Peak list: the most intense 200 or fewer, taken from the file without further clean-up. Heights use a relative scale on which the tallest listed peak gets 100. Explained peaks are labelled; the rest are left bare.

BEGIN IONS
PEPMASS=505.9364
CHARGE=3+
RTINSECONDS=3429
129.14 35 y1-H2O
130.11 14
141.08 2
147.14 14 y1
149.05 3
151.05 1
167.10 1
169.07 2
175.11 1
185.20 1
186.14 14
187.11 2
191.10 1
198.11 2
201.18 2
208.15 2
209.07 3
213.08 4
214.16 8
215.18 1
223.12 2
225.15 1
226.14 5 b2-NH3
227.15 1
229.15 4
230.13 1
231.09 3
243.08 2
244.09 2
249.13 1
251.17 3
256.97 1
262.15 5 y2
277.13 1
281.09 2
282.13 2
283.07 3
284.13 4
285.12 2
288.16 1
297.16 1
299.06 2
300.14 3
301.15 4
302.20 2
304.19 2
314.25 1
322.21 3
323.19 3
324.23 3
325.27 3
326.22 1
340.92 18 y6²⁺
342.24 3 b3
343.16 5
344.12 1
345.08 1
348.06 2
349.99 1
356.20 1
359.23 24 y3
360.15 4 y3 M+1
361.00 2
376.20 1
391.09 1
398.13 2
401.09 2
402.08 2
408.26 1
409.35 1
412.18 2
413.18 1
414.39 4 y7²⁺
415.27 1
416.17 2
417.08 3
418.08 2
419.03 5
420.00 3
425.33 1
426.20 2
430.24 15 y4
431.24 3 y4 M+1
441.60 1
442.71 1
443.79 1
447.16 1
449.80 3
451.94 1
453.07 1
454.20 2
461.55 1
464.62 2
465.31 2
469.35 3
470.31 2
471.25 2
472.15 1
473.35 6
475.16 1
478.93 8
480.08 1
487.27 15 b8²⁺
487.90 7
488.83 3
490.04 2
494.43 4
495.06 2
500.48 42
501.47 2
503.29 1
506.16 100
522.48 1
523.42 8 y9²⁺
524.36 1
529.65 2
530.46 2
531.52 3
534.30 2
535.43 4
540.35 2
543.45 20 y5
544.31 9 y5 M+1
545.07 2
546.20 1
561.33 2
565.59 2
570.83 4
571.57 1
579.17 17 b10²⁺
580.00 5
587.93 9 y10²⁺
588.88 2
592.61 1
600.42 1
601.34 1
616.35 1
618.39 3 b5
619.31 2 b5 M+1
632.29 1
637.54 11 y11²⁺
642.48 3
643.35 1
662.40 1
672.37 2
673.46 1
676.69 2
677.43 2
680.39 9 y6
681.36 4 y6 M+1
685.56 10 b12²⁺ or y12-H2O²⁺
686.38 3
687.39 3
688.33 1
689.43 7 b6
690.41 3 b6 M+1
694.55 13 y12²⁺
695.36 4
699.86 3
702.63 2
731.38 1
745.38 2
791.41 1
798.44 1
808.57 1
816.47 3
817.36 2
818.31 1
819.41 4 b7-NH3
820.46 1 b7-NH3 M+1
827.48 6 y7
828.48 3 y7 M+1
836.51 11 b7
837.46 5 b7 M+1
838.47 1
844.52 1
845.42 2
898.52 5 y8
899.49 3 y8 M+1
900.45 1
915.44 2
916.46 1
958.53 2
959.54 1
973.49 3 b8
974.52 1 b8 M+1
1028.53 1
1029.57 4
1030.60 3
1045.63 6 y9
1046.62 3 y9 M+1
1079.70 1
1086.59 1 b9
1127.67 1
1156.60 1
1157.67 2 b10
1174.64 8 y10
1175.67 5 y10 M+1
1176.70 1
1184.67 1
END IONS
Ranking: {"KNVEFAFHLAPDK": "99%"}
Precursor error: -0.5 ppm; Bond coverage: 12 of 12; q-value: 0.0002; Protein match: Glucanase (Ccel_0732, B8I7V4); Protein's organism: Ruminiclostridium cellulolyticum; Order not fixed by the main ion series: none

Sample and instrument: Experimental condition: organism: Ruminiclostridium cellulolyticum + Desulfovibrio vulgaris + Methanospirillum hungatei + Methanosaeta concilii; strain: H10 + Hildenborough + JF-1 + GP6; material: cells (quad-culture cell pellet); medium: modified VM medium with 10 g/L cellulose. Proteolysis: trypsin. MS2 spectra: HCD, acquired on LTQ Orbitrap Elite. The fragment scans are low resolution (about ±0.5 m/z).